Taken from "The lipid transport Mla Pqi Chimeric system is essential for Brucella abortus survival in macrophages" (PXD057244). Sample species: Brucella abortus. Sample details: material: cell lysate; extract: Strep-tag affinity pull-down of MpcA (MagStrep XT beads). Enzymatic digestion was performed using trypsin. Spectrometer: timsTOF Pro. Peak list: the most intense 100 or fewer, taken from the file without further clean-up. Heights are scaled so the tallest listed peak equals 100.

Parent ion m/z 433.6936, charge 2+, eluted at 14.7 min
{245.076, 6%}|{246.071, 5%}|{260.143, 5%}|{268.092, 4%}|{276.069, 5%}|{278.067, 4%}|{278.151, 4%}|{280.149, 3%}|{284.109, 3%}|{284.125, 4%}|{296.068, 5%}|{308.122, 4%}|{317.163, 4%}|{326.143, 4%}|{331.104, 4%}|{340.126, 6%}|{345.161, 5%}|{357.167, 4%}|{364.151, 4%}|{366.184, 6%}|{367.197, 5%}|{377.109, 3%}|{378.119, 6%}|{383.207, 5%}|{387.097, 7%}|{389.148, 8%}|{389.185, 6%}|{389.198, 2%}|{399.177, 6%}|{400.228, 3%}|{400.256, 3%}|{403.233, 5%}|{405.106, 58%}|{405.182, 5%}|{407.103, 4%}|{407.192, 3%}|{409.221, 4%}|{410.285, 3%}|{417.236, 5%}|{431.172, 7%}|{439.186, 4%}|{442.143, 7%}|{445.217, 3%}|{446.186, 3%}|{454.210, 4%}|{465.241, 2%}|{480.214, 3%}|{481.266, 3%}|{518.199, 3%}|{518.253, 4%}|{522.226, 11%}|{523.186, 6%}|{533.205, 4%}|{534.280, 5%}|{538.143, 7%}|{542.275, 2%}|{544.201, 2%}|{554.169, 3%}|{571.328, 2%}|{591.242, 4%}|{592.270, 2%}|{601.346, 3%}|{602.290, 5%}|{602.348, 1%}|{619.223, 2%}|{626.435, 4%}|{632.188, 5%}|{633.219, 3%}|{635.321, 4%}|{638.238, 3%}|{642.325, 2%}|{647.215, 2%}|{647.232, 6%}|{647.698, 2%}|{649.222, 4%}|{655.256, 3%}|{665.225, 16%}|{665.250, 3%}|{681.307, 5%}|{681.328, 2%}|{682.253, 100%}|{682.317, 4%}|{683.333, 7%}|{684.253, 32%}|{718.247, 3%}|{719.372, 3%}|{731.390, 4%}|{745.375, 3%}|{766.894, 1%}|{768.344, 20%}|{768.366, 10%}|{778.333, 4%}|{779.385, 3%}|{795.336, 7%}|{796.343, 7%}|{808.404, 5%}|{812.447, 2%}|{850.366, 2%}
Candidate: ALC[Carbamidomethyl]DEMK, 99%
Elemental formula: C34H59N9O13S2
Calculated mass: 865.3674 Da
Precursor mass error: +6.1 ppm
Intensity explained: 39%
Backbone bonds with an ion: 5 of 6
Species: Brucella abortus
Measured neutral mass: 865.373 Da
Order not shown by the fragments: M6-K7
Fragment matches: 260.143 is y2-H2O | 278.151 is y2 | 317.163 is a3 | 345.161 is b3 | 387.097 is int(C[Carbamidomethyl]DE-H2O) | 389.148 is int(LC[Carbamidomethyl]D) | 389.185 is y3-H2O | 405.106 is int(C[Carbamidomethyl]DE) | 407.192 is y3 | 522.226 is y4 | 665.225 is y5-NH3 | 682.253 is y5 | 795.336 is y6 | 796.343 is y6 13C